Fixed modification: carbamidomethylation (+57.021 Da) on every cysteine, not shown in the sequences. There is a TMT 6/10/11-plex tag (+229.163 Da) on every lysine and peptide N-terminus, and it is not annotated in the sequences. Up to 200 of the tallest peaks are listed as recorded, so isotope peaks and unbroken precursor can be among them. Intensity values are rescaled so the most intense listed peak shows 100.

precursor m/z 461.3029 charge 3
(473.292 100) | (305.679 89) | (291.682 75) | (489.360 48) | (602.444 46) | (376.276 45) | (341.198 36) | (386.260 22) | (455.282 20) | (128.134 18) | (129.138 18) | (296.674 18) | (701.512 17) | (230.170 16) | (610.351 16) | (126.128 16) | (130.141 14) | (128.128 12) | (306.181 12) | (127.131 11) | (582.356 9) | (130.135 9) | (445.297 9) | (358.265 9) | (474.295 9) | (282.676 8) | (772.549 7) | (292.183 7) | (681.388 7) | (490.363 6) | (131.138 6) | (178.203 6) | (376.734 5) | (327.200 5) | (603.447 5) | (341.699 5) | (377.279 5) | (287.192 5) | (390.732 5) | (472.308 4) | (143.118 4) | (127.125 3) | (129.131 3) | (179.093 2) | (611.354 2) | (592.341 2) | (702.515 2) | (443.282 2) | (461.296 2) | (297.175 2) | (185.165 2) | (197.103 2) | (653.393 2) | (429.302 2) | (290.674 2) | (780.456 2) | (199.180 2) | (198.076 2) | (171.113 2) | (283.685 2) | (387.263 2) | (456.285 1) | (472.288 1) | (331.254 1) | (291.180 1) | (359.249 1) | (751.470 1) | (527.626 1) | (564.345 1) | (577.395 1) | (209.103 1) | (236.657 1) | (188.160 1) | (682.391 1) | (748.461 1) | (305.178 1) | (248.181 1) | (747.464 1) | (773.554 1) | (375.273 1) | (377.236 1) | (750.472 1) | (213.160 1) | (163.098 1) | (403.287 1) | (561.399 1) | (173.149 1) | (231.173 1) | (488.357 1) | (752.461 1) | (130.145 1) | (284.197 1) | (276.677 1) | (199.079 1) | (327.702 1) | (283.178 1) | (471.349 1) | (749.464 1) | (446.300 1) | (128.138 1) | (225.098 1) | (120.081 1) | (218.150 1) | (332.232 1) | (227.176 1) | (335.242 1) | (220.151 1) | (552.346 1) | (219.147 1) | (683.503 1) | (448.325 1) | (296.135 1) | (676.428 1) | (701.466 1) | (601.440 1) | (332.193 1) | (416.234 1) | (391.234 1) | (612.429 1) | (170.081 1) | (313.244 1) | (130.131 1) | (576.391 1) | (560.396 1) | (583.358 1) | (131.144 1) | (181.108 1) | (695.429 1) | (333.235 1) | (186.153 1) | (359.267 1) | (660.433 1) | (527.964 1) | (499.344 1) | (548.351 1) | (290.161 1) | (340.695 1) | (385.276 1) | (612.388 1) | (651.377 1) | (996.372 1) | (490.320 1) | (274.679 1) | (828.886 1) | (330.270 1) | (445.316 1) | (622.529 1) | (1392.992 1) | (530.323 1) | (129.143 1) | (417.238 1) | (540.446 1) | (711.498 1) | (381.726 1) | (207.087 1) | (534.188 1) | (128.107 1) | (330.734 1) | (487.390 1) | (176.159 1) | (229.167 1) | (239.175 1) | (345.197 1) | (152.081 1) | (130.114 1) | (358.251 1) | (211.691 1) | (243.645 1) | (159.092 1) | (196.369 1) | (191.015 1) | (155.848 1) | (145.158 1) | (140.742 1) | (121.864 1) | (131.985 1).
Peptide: GVSHAVLLK
Confidence in the match: very strong, 99%
Modified residues: only the fixed ones; Chemical formula: C58[13C]8H114N14[15N]2O15; Calculated mass: 1380.8859 Da; Precursor mass error: +0.7 ppm; Intensity explained: 80%; Cleavages seen: 8 of 8; Precursor neutral mass: 1380.887 Da; Residues whose order the peaks leave open: none
Interpreted peaks: {"126.13": "reporter", "127.13": "reporter", "127.13": "reporter", "128.13": "reporter", "128.13": "reporter", "128.14": "reporter", "129.13": "reporter", "129.14": "reporter", "129.14": "reporter", "130.13": "reporter", "130.14": "reporter", "130.14": "reporter", "130.15": "reporter", "131.14": "reporter", "131.14": "reporter", "143.12": "internal AV-CO", "171.11": "internal AV", "181.11": "internal HA-CO", "185.17": "internal VL-CO", "197.10": "internal SH-CO", "199.18": "internal LL-CO", "207.09": "internal SH-H2O", "209.10": "internal HA", "213.16": "internal VL", "225.10": "internal SH", "227.18": "internal LL", "230.17": "intact tag", "231.17": "intact tag iso1", "284.20": "internal AVL", "287.19": "b1", "296.14": "internal SHA", "296.67": "b4-H2O²⁺", "297.18": "b4-H2O²⁺ iso1", "305.68": "b4²⁺", "306.18": "b4²⁺ iso1", "332.19": "b5-H2O²⁺", "341.20": "b5²⁺", "341.70": "b5²⁺ iso1", "358.27": "a2", "359.25": "y1-NH3", "359.27": "a2 iso1", "376.28": "y1", "377.28": "y1 iso1", "381.73": "b6-H2O²⁺", "386.26": "b2", "387.26": "b2 iso1", "390.73": "b6²⁺", "391.23": "b6²⁺ iso1", "445.30": "a3", "446.30": "a3 iso1", "455.28": "b3-H2O", "456.29": "b3-H2O iso1", "471.35": "y2-H2O", "473.29": "b3", "474.30": "b3 iso1", "489.36": "y2", "490.36": "y2 iso1", "582.36": "a4", "583.36": "a4 iso1", "592.34": "b4-H2O", "602.44": "y3", "603.45": "y3 iso1", "610.35": "b4", "611.35": "b4 iso1", "653.39": "a5", "681.39": "b5", "682.39": "b5 iso1", "683.50": "y4-H2O", "701.51": "y4", "702.52": "y4 iso1", "752.46": "a6", "772.55": "y5", "773.55": "y5 iso1", "780.46": "b6"}

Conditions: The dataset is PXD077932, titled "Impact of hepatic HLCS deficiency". Source species: Mus musculus. Experimental condition: run type: fraction series; material: liver; genotype: Hlcs floxed; time: 24 h fasted; tmt mix: eGFP-injected control and iCre-injected Hlcs liver knockout; fraction: 11. The digestion used trypsin. Fragmentation: HCD; instrument: Orbitrap Fusion Lumos.